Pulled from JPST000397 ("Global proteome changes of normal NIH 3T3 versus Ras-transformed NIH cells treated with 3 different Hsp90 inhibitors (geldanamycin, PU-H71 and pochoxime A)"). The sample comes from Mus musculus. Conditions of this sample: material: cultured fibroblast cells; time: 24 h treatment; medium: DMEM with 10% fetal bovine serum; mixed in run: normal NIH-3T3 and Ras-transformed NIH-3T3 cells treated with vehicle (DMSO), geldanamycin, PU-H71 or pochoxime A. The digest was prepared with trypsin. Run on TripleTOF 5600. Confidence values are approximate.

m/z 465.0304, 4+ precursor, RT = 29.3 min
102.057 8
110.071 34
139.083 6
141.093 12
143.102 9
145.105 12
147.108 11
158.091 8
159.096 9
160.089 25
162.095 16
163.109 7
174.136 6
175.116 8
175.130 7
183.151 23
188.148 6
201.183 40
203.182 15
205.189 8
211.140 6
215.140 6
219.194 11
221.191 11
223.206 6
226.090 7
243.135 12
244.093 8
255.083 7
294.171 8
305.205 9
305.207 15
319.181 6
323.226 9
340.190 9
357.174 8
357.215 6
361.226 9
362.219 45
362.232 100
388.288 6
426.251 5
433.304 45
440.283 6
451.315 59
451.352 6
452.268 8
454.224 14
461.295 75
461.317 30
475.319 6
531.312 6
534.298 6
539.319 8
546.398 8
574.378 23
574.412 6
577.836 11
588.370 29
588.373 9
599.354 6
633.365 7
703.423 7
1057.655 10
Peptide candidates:
1. [iTRAQ8plex]-GVLEPLENLHK[iTRAQ8plex], firm, 99%
Formula: C70[13C]14H141N21[15N]2O23
Share of listed intensity explained: 41%
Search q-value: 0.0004
Source protein: Protein TANC2 (Tanc2, A2A690)
Residues: 518-528
Taxon: Mus musculus
Residues the ladder does not order: P5-L9
Fragment matches:
102.057 8 unassigned
110.071 34 imm(H)
139.083 6 unassigned
141.093 12 unassigned
143.102 9 unassigned
145.105 12 unassigned
147.108 11 unassigned
158.091 8 unassigned
159.096 9 unassigned
160.089 25 unassigned
162.095 16 unassigned
163.109 7 unassigned
174.136 6 unassigned
175.116 8 unassigned
175.130 7 unassigned
183.151 23 unassigned
188.148 6 unassigned
201.183 40 unassigned
203.182 15 unassigned
205.189 8 unassigned
211.140 6 unassigned
215.140 6 unassigned
219.194 11 unassigned
221.191 11 unassigned
223.206 6 unassigned
226.090 7 unassigned
243.135 12 unassigned
244.093 8 unassigned
255.083 7 unassigned
294.171 8 unassigned
305.205 9 unassigned
305.207 15 unassigned
319.181 6 unassigned
323.226 9 unassigned
340.190 9 unassigned
357.174 8 internal LEN
357.215 6 unassigned
361.226 9 unassigned
362.219 45 unassigned
362.232 100 b1
388.288 6 unassigned
426.251 5 unassigned
433.304 45 a2
440.283 6 unassigned
451.315 59 y1
451.352 6 unassigned
452.268 8 unassigned
454.224 14 internal PLEN
461.295 75 b2
461.317 30 unassigned
475.319 6 unassigned
531.312 6 unassigned
534.298 6 unassigned
539.319 8 unassigned
546.398 8 unassigned
574.378 23 b3
574.412 6 unassigned
577.836 11 y7++
588.370 29 unassigned
588.373 9 y2
599.354 6 unassigned
633.365 7 y8-H2O++
703.423 7 b4
1057.655 10 unassigned